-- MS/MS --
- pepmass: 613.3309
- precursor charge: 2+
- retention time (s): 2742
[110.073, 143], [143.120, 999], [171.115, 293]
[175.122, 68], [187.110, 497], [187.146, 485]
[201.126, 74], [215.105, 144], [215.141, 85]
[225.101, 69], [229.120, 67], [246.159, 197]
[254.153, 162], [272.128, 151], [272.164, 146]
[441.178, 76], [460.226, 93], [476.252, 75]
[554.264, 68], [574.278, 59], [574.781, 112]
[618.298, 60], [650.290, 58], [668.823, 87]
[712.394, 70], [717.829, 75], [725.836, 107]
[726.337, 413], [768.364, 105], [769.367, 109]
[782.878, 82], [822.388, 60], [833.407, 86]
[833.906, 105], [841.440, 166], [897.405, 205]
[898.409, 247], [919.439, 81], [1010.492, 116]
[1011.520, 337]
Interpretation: DVGIETYTLSK
Reliability: probable, 90%
Mods: none | Intensity explained: 16% | Measured neutral mass: 1224.647 Da
Identified fragments: y6 at 712.39, y7 at 841.44, b2 at 215.11, b3 at 272.13, a2 at 187.11
Further peaks fit a co-eluting peptide: GITINTSHIEYETEAR, 3+, precursor 611.97. Ions: b2 at 171.12, y1 at 175.12, y2 at 246.16, b3 at 272.16, y4 at 476.25, y6 at 768.36, y7 at 897.41, y8 at 1010.49

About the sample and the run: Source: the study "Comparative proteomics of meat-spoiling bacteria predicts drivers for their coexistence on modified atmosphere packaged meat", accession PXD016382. For digestion, trypsin was used. Fragment spectra were generated by HCD and measured on Q Exactive HF-X.